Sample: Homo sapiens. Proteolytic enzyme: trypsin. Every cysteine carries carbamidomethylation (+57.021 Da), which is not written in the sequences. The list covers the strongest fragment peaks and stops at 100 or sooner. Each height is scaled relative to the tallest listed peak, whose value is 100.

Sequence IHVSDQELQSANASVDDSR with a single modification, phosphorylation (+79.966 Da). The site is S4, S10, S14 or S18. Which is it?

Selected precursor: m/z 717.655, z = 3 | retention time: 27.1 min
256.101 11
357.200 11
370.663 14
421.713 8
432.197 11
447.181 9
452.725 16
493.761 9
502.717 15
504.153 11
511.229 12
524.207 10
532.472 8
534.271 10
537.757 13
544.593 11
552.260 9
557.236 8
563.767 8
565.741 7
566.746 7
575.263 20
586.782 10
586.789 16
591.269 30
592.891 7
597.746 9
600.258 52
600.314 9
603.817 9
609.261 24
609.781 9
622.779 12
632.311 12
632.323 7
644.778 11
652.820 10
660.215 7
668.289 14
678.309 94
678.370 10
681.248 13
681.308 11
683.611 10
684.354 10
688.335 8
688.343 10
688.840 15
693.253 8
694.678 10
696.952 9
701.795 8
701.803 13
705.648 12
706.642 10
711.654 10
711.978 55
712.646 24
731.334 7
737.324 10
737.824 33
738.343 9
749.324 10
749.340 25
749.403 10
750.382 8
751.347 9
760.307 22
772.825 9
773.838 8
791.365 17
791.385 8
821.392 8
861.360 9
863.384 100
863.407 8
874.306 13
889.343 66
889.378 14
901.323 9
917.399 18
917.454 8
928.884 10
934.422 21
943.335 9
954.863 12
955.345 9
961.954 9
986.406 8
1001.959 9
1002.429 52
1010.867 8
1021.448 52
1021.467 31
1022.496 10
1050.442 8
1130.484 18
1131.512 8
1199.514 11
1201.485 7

Ion evidence (b7 at 889.343, b8 at 1002.429 and y10 at 1021.448) fits S4, not S10. Compatible with y6 at 678.309, y8 at 863.384 and b7 at 889.343: S4. Not compatible: S14. Compatible with y6 at 678.309, y8 at 863.384 and b7 at 889.343: S4. Not compatible: S18. Assigned site S4: IHVS[Phospho]DQELQSANASVDDSR.

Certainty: very strong
Annotation: 432.197: y8^2 | 452.725: b8-98^2 | 502.717: y10-17^2 | 511.229: y10^2 | 534.271: b5-98 | 557.236: b9-17^2 | 565.741: b9^2 | 566.746: y11-17^2 | 575.263: y11^2 | 591.269: y5 | 600.258: b10-18^2 | 609.261: b10^2 | 644.778: b11^2 | 652.820: b12-98^2 | 678.309: y6 | 688.335: b13-98^2 | 701.803: b12^2 | 711.654: precursor-18^3 | 711.978: precursor-17^3 | 731.334: y7-18 | 737.324: b13^2 | 749.340: y7 | 751.347: y14-18^2 | 760.307: b6 | 791.365: b7-98 | 863.384: y8 | 889.343: b7 | 917.399: y9-17 | 934.422: y9 | 1002.429: b8 | 1021.448: y10 | 1130.484: b9 | 1131.512: y11-18 | 1199.514: b10-18